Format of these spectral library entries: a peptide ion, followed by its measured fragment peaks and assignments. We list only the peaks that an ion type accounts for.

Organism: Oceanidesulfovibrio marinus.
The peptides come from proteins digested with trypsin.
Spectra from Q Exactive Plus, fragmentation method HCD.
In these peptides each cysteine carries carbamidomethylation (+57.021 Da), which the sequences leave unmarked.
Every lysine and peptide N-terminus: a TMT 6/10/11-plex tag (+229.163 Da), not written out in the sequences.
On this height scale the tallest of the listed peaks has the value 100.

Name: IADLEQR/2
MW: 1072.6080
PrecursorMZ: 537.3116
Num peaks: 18
101.071 9 immonium Q
102.055 7 immonium E
112.087 8 immonium R-NH3
158.092 15 y1-NH3
175.119 61 y1
230.170 60 whole tag
286.151 16 y2-NH3
303.177 100 y2
315.258 14 a1
343.253 21 b1
414.291 9 b2
529.318 76 b3
545.303 56 y4
642.402 22 b4
731.368 18 y6
743.448 9 a5
771.444 51 b5
899.499 8 b6
ID confidence: 98%

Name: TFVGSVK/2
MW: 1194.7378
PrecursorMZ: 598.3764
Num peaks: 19
120.081 7 immonium F
230.170 100 whole tag
303.223 11 a1
331.217 36 b1
376.275 58 y1
450.292 6 a2
460.277 4 b2-H2O
475.344 10 y2
478.286 26 b2
549.358 15 a3
562.377 7 y3
577.354 24 b3
589.371 26 precursor-H2O^2
619.397 44 y4
634.376 6 b4
718.466 16 y5
721.411 7 b5
820.477 9 b6
865.534 23 y6
ID confidence: 99%

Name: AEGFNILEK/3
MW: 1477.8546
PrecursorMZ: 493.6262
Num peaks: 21
102.055 7 immonium E
120.081 46 immonium F
215.139 6 int LE-CO
230.170 45 whole tag
243.134 4 int LE
244.157 6 y2-H2O^2
262.118 4 int FN
301.206 3 b1
376.275 93 y1
430.249 8 b2
469.258 4 b3-H2O
487.271 36 b3
487.308 10 y2-H2O
505.318 100 y2
618.402 56 y3
634.339 31 b4
720.383 8 a5
731.487 3 y4
748.382 100 b5
833.471 4 a6
861.466 19 b6
ID confidence: 99%